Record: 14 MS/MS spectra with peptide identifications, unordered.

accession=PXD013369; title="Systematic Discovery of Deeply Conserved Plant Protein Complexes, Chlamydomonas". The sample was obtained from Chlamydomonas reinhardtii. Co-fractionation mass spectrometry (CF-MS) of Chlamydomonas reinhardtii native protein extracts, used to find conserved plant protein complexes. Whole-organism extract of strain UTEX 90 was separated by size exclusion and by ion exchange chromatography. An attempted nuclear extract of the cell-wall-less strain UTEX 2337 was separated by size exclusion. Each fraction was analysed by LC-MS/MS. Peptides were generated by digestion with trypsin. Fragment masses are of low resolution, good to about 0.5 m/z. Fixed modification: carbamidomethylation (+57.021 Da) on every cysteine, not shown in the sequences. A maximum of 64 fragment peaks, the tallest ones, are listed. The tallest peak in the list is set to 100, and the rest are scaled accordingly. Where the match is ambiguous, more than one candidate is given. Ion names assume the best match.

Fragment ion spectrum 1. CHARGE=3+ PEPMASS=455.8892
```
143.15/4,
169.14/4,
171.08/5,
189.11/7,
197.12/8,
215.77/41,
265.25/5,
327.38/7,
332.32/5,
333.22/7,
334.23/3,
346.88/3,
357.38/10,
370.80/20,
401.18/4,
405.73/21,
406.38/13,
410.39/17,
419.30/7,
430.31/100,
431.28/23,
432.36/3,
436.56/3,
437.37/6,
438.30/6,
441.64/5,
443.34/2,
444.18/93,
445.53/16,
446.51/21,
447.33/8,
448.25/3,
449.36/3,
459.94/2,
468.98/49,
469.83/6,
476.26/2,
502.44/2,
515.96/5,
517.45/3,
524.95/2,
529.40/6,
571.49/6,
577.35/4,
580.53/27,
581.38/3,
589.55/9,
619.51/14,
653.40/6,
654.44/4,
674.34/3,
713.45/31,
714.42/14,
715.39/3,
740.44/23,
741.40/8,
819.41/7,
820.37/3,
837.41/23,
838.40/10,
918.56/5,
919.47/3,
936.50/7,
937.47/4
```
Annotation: 333.22 y(3); 430.31 y(4); 215.77 y(4)++; 529.40 y(5); 346.88 y(6)++; 524.95 y(10)++; 589.55 y(11)++; 189.11 b(2); 476.26 b(5); 674.34 b(7); 837.41 b(8); 936.50 b(9); 468.98 b(9)++; 580.53 y(11)-H2O++; 171.08 b(2)-H2O; 410.39 b(8)-H2O++; 431.28 y(4) iso1; 838.40 b(8) iso1; 937.47 b(9) iso1
Matches:
- STESAPTYVPGTR (confident, 99%)

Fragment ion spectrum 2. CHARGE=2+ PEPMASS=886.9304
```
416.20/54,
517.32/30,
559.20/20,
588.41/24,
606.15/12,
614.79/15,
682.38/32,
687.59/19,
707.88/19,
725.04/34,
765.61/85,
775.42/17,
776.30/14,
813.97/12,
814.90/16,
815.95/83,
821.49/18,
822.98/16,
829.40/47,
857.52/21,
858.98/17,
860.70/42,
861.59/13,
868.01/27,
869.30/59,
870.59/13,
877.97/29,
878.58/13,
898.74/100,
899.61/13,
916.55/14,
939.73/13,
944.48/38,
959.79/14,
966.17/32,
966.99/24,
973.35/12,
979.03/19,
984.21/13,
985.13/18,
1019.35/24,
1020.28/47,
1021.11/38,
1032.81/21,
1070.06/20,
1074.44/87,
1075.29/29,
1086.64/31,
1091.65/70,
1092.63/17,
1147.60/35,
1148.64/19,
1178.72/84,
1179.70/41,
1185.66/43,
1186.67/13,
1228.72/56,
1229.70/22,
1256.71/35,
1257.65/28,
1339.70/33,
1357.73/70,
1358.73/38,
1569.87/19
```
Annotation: 416.20 y(4); 517.32 y(5); 588.41 y(6); 687.59 y(7); 857.52 y(9); 944.48 y(10); 1091.65 y(11); 1228.72 y(12); 765.61 y(15)++; 822.98 y(16)++; 682.38 b(7); 829.40 b(8); 916.55 b(9); 973.35 b(10); 1086.64 b(11); 1185.66 b(12); 1256.71 b(13); 1357.73 b(14); 1569.87 b(16); 1339.70 b(14)-H2O; 813.97 b(17)++ or y(16)-H2O++; 877.97 parent-H2O++; 1092.63 y(11) iso1; 1186.67 b(12) iso1; 1229.70 y(12) iso1; 1257.65 b(13) iso1; 1358.73 b(14) iso1
Matches:
- GADGMLHFSGLVATPDGK (confident, 99%)

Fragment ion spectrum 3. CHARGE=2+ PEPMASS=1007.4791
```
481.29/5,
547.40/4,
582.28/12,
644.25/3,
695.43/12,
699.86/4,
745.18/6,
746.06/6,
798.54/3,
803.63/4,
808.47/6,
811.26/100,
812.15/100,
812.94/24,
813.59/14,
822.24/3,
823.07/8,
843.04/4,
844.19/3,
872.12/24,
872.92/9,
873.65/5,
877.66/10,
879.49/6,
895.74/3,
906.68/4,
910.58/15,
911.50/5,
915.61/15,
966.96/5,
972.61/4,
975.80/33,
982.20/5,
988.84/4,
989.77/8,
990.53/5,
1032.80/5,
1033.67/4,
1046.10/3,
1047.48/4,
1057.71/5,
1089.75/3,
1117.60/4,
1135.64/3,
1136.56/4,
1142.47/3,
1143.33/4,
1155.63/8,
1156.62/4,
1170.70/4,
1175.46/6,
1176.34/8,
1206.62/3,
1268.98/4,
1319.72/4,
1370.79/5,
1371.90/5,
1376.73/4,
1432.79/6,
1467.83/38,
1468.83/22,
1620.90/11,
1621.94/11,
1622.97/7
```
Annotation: 481.29 y(4); 582.28 y(5); 695.43 y(6); 808.47 y(7); 879.49 y(8); 1155.63 y(10); 1370.79 y(12); 1467.83 y(13); 798.54 y(14)++; 872.12 y(15)++; 915.61 y(16)++; 547.40 b(5); 644.25 b(6); 1135.64 b(10); 1206.62 b(11); 1319.72 b(12); 1432.79 b(13); 1620.90 b(15); 1117.60 b(10)-H2O; 1156.62 y(10) iso1; 1371.90 y(12) iso1; 1468.83 y(13) iso1; 1621.94 b(15) iso1
Matches:
- ALSM[+15.9949]QPSQFEALLTSCSK (confident, 99%)

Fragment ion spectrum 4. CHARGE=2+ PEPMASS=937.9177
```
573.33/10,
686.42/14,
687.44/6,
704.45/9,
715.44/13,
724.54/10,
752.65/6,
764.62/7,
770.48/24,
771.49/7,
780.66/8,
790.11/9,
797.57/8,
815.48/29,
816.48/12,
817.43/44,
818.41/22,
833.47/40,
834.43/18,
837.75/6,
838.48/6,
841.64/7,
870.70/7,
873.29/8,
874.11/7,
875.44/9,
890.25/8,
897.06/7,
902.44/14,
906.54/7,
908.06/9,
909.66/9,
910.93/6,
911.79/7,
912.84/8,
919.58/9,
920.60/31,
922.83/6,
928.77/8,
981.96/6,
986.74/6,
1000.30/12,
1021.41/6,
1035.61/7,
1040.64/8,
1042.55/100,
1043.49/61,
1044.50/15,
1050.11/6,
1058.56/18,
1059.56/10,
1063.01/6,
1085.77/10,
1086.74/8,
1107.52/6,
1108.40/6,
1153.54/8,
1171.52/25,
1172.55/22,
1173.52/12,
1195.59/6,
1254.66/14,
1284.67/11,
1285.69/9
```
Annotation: 817.43 y(7); 1042.55 y(9); 1171.52 y(10); 1284.67 y(11); 704.45 b(7); 833.47 b(8); 1058.56 b(10); 1153.54 y(10)-H2O; 573.33 b(6)-H2O; 686.42 b(7)-H2O; 815.48 b(8)-H2O; 1040.64 b(10)-H2O; 1195.59 b(12)-NH3; 816.48 b(8)-H2O iso1; 818.41 y(7) iso1; 834.43 b(8) iso1; 1043.49 y(9) iso1; 1059.56 b(10) iso1; 1172.55 y(10) iso1; 1285.69 y(11) iso1
Matches:
- TVDFGALEPQPGDEDER (fairly confident, 90%)

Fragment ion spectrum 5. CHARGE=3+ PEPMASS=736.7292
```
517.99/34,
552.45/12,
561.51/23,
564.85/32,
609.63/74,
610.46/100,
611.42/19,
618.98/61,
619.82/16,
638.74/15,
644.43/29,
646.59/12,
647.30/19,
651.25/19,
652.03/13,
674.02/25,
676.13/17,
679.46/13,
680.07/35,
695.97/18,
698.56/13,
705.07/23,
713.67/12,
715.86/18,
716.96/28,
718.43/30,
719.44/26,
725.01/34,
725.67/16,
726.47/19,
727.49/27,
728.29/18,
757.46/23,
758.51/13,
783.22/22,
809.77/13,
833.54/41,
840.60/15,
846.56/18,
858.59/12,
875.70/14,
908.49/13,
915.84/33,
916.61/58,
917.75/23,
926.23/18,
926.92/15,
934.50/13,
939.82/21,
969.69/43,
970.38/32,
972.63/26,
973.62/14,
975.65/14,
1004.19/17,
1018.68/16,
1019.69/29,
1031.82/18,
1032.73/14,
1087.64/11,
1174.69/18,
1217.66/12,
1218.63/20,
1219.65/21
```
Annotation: 757.46 y(7); 858.59 y(8); 915.84 y(9); 972.63 y(10); 1087.64 y(11); 1174.69 y(12); 679.46 b(6); 517.99 b(9)++; 618.98 b(11)++; 647.30 b(12)++; 676.13 b(13)++; 726.47 b(14)++; 783.22 b(15)++; 875.70 b(17)++; 939.82 b(18)++; 1031.82 b(20)++; 644.43 y(6) or y(13)++; 758.51 y(7) iso1; 973.62 y(10) iso1
Matches:
- TGKKYTLEISDGGTINAQALK (confident, 99%)

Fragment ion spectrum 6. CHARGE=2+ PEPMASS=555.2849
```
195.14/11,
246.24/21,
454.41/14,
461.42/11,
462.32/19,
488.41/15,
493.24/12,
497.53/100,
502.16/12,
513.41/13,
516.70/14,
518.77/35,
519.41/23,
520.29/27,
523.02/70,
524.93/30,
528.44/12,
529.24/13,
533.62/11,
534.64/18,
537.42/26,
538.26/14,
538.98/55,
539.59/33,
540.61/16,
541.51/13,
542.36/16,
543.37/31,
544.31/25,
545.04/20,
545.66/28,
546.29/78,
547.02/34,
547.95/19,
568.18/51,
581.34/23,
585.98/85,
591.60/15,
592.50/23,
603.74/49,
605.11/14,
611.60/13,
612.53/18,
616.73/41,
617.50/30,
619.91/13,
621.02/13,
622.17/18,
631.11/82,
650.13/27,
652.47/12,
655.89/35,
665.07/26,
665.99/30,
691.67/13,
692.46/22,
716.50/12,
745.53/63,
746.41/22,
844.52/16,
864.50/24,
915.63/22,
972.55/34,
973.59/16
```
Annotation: 246.24 y(2); 488.41 y(4); 716.50 y(6); 844.52 y(7); 915.63 y(8); 972.55 y(9); 195.14 b(2); 493.24 b(5); 622.17 b(6); 864.50 b(8); 546.29 parent-H2O++; 973.59 y(9) iso1
Matches:
- HGAQVELEAR (fairly confident, 90%)

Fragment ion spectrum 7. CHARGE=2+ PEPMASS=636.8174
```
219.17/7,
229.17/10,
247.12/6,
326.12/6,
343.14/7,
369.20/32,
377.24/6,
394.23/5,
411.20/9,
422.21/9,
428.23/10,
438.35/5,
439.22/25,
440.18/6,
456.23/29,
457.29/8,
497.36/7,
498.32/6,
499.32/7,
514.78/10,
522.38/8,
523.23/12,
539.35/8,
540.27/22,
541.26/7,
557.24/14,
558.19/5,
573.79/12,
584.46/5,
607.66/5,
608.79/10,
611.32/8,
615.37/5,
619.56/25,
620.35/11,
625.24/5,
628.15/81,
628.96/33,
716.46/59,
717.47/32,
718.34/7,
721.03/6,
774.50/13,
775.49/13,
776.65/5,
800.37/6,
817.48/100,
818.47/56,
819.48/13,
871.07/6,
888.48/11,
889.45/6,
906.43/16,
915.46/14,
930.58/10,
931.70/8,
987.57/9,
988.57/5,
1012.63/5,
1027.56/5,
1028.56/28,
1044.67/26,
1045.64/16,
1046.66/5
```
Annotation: 377.24 y(3); 716.46 y(6); 817.48 y(7); 930.58 y(8); 987.57 y(9); 1044.67 y(10); 229.17 b(2); 343.14 b(4); 456.23 b(5); 557.24 b(6); 800.37 y(7)-NH3; 326.12 b(4)-NH3; 438.35 b(5)-H2O; 439.22 b(5)-NH3; 539.35 b(6)-H2O; 540.27 b(6)-NH3; 428.23 a(5); 628.15 parent-H2O++; 440.18 b(5)-NH3 iso1; 457.29 b(5) iso1; 541.26 b(6)-NH3 iso1; 558.19 b(6) iso1; 717.47 y(6) iso1; 818.47 y(7) iso1; 988.57 y(9) iso1; 1045.64 y(10) iso1
Matches:
- NNGGITPELMAR (confident, 99%)

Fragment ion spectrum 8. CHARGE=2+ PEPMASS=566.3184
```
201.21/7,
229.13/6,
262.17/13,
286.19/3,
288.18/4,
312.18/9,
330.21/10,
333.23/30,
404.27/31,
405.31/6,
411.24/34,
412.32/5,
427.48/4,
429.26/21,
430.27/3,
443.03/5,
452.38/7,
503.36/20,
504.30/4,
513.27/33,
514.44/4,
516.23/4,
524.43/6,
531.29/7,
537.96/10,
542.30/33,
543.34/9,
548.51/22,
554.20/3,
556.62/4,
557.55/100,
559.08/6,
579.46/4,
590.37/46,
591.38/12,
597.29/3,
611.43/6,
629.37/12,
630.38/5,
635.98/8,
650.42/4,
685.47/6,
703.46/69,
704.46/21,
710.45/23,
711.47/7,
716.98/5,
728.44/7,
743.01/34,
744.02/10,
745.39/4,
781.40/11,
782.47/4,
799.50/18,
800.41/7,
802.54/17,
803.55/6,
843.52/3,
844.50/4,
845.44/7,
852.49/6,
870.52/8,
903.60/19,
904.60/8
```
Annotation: 262.17 y(2); 333.23 y(3); 404.27 y(4); 503.36 y(5); 590.37 y(6); 703.46 y(7); 802.54 y(8); 903.60 y(9); 452.38 y(9)++; 229.13 b(2); 330.21 b(3); 429.26 b(4); 542.30 b(5); 629.37 b(6); 728.44 b(7); 799.50 b(8); 870.52 b(9); 685.47 y(7)-H2O; 312.18 b(3)-H2O; 411.24 b(4)-H2O; 524.43 b(5)-H2O; 611.43 b(6)-H2O; 710.45 b(7)-H2O; 781.40 b(8)-H2O; 852.49 b(9)-H2O; 201.21 a(2); 557.55 parent-H2O++; 405.31 y(4) iso1; 412.32 b(4)-H2O iso1; 430.27 b(4) iso1; 504.30 y(5) iso1; 543.34 b(5) iso1; 591.38 y(6) iso1; 630.38 b(6) iso1; 704.46 y(7) iso1; 711.47 b(7)-H2O iso1; 782.47 b(8)-H2O iso1; 800.41 b(8) iso1; 803.55 y(8) iso1; 904.60 y(9) iso1
Matches:
- DLTVISVAASR (confident, 99%)

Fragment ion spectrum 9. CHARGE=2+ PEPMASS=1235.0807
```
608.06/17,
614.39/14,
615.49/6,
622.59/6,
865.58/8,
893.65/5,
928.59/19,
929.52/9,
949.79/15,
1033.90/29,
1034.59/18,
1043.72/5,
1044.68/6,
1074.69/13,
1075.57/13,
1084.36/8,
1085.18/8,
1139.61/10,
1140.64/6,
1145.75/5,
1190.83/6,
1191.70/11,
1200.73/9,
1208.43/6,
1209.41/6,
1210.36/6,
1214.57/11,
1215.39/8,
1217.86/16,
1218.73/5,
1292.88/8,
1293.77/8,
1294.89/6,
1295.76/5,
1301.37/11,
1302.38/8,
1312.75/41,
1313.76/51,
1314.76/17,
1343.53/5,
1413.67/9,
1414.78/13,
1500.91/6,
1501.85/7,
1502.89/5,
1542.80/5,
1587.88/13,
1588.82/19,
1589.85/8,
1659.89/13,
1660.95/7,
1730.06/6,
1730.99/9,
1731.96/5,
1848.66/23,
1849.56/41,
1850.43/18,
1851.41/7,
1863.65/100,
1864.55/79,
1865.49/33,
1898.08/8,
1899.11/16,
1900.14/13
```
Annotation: 614.39 y(6); 928.59 y(9); 1043.72 y(10); 1312.75 y(13); 1413.67 y(14); 1500.91 y(15); 1587.88 y(16); 1730.06 y(18); 1898.08 y(20); 949.79 y(20)++; 1033.90 y(22)++; 1084.36 y(23)++; 1139.61 b(13)-H2O; 865.58 b(10)-NH3 or y(18)++; 615.49 y(6) iso1; 929.52 y(9) iso1; 1501.85 y(15) iso1
Matches:
- QSSTPAPAAASSTPATDGEQPAAEVK (fairly confident, 90%)

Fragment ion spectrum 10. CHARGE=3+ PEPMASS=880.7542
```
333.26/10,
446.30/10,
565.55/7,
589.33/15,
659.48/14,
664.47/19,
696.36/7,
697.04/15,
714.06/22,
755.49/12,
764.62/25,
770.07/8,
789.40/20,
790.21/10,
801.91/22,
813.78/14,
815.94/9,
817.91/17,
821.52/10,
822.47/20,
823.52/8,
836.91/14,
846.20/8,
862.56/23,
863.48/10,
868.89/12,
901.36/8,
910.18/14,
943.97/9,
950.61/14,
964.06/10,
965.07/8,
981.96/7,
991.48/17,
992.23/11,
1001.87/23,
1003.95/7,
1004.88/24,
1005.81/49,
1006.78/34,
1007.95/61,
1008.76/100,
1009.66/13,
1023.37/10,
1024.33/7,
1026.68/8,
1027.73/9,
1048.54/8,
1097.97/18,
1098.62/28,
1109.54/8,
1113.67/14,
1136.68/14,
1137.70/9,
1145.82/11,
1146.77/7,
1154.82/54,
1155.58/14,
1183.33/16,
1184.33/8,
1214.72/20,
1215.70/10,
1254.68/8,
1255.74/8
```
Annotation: 333.26 y(3); 446.30 y(4); 659.48 y(6); 822.47 y(7); 950.61 y(8); 1113.67 y(9); 1214.72 y(10); 664.47 b(13)++; 714.06 b(14)++; 764.62 b(15)++; 846.20 b(16)++; 910.18 b(17)++; 991.48 b(18)++; 1048.54 b(19)++; 1097.97 b(20)++; 1154.82 b(21)++; 1183.33 b(22)++; 755.49 b(15)-H2O++; 823.52 y(7) iso1; 1215.70 y(10) iso1
Matches:
- DAQGDGQREELGAVTYQYNVLGTR (fairly confident, 90%)

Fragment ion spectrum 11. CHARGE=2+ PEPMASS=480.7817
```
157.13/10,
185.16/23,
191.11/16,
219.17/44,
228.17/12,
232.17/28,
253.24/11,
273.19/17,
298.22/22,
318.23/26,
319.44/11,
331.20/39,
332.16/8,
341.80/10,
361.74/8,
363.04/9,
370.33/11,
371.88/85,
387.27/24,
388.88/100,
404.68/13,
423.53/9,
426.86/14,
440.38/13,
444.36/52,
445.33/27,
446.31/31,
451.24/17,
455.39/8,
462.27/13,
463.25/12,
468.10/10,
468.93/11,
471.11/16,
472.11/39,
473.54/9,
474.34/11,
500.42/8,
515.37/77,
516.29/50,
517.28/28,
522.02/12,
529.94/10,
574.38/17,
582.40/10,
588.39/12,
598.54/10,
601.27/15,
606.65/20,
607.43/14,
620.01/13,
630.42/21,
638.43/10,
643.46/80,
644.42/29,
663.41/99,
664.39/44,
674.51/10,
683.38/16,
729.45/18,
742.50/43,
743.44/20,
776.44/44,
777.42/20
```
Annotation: 232.17 y(2); 331.20 y(3); 444.36 y(4); 515.37 y(5); 643.46 y(6); 742.50 y(7); 371.88 y(7)++; 219.17 b(2); 318.23 b(3); 446.31 b(4); 630.42 b(6); 729.45 b(7); 157.13 y(1)-H2O; 191.11 a(2); 472.11 parent-H2O++; 644.42 y(6) iso1; 743.44 y(7) iso1
Matches:
- FAVQAIVGR (confident, 99%)

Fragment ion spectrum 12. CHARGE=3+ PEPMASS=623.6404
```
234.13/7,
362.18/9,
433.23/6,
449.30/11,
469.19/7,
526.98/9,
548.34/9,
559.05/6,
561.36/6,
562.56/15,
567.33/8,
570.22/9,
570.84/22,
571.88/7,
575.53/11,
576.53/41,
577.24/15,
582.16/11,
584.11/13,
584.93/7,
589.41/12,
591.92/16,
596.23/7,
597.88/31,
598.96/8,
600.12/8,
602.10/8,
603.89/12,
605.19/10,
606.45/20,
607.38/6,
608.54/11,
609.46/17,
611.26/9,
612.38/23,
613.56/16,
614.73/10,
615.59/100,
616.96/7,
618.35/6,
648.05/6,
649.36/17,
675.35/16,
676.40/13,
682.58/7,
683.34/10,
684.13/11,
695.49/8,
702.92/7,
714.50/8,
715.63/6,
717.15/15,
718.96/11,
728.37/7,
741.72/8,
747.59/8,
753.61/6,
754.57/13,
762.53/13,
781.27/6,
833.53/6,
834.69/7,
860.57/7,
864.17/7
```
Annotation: 234.13 y(2); 362.18 y(3); 433.23 y(4); 561.36 y(6); 618.35 y(7); 675.35 y(8); 860.57 y(11); 559.05 y(15)++; 864.17 y(23)++; 562.56 b(16)++; 597.88 b(17)++; 683.34 b(20)++; 718.96 b(21)++; 754.57 b(22)++; 728.37 y(9)-H2O
Matches:
- AAPAGSGAVAGAGAGGAGGGAAQSK (fairly confident, 90%)

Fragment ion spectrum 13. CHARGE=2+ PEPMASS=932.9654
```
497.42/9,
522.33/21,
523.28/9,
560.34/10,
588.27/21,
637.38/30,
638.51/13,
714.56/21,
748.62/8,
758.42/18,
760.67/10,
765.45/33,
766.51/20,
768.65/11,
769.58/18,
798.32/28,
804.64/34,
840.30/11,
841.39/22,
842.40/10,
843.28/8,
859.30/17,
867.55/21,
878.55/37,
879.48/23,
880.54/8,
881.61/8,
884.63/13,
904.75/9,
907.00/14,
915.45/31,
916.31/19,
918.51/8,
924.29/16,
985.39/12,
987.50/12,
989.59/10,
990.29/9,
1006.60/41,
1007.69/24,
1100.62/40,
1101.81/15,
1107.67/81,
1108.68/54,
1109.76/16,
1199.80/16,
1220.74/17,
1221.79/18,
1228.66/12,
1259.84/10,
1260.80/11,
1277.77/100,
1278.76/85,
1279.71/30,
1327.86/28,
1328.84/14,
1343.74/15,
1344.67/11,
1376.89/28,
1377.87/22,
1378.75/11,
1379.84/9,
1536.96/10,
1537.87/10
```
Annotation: 522.33 y(4); 637.38 y(5); 765.45 y(6); 878.55 y(7); 1006.60 y(8); 1107.67 y(9); 1220.74 y(10); 1277.77 y(11); 1376.89 y(12); 1536.96 y(13); 804.64 y(14)++; 588.27 b(5); 758.42 b(7); 987.50 b(9); 1100.62 b(10); 1228.66 b(11); 1343.74 b(12); 989.59 y(8)-NH3; 841.39 b(8)-H2O; 560.34 a(5); 924.29 parent-H2O++; 523.28 y(4) iso1; 638.51 y(5) iso1; 766.51 y(6) iso1; 842.40 b(8)-H2O iso1; 879.48 y(7) iso1; 1007.69 y(8) iso1; 1101.81 b(10) iso1; 1108.68 y(9) iso1; 1278.76 y(11) iso1; 1344.67 b(12) iso1; 1377.87 y(12) iso1; 1537.87 y(13) iso1
Matches:
- WAACVGLTQLQDYLAR (confident, 99%)

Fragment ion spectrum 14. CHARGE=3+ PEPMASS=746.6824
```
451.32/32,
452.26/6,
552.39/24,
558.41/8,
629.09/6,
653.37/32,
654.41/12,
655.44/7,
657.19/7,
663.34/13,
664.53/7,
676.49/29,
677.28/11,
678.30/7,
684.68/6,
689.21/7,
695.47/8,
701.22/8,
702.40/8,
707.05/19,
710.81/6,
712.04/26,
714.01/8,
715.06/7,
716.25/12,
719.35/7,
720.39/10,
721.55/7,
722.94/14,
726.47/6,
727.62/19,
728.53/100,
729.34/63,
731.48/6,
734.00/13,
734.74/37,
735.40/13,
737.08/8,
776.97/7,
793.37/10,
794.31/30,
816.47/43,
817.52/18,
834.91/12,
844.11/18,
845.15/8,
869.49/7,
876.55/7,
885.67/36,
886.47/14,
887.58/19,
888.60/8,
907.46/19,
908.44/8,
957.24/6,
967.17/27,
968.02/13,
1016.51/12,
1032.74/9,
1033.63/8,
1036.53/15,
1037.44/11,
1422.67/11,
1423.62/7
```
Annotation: 451.32 y(3); 552.39 y(4); 653.37 y(5); 816.47 y(6); 887.58 y(7); 1016.51 y(8); 722.94 y(12)++; 663.34 b(5); 794.31 b(6); 907.46 b(7); 1036.53 b(8); 676.49 b(11)++; 1422.67 b(12); 712.04 b(12)++; 793.37 b(13)++; 844.11 b(14)++; 1032.74 b(17)++; 869.49 y(7)-H2O; 714.01 y(12)-H2O++; 834.91 b(14)-H2O++; 885.67 b(15)-H2O++; 967.17 b(16)-H2O++; 452.26 y(3) iso1; 654.41 y(5) iso1; 664.53 b(5) iso1; 817.52 y(6) iso1; 888.60 y(7) iso1; 908.44 b(7) iso1; 1037.44 b(8) iso1; 1423.62 b(12) iso1
Matches:
- CFLELMLEGEEAYTTYLR (confident, 99%)